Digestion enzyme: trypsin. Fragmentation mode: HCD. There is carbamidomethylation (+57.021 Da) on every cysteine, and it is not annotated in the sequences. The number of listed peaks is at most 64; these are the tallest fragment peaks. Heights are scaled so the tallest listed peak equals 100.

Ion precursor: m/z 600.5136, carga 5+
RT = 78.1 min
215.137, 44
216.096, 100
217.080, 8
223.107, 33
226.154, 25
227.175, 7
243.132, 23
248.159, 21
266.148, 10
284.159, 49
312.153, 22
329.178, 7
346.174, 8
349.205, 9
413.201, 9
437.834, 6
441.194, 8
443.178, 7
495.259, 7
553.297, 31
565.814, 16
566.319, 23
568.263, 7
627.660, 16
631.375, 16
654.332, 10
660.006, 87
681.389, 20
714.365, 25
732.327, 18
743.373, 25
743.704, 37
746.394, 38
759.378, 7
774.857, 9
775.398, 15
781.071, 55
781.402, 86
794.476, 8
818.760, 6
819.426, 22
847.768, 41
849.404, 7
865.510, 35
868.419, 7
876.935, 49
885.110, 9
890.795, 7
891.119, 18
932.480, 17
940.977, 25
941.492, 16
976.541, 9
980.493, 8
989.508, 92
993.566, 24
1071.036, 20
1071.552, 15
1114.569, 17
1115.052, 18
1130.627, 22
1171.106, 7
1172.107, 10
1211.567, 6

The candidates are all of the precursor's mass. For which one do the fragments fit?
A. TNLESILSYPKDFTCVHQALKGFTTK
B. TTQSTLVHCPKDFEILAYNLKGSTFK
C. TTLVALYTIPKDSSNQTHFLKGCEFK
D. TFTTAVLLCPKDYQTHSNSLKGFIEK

Which one? A, TNLESILSYPKDFTCVHQALKGFTTK.

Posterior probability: 0.99
Matched peaks: 215.137 internal LE-CO; 216.096 b2; 217.080 internal ES; 226.154 internal PK; 227.175 internal IL; 243.132 internal LE; 248.159 y2; 312.153 b3-NH3; 329.178 b3; 349.205 y3; 441.194 b4-NH3; 553.297 y5; 565.814 y10²⁺; 566.319 y10²⁺ iso1; 627.660 y16³⁺; 660.006 y17³⁺; 681.389 y6; 714.365 y18³⁺; 743.373 y19³⁺; 743.704 y19³⁺ iso1; 781.071 y20³⁺; 781.402 y20³⁺ iso1; 794.476 y7; 818.760 y21³⁺; 819.426 y14²⁺; 847.768 y22³⁺; 865.510 y8; 868.419 y15-NH3²⁺; 876.935 y15²⁺; 890.795 y23³⁺; 932.480 y16-NH3²⁺; 940.977 y16²⁺; 976.541 y9-NH3; 980.493 y17-H2O²⁺; 989.508 y17²⁺; 993.566 y9; 1071.036 y18²⁺; 1114.569 y19²⁺; 1130.627 y10; 1171.106 y20²⁺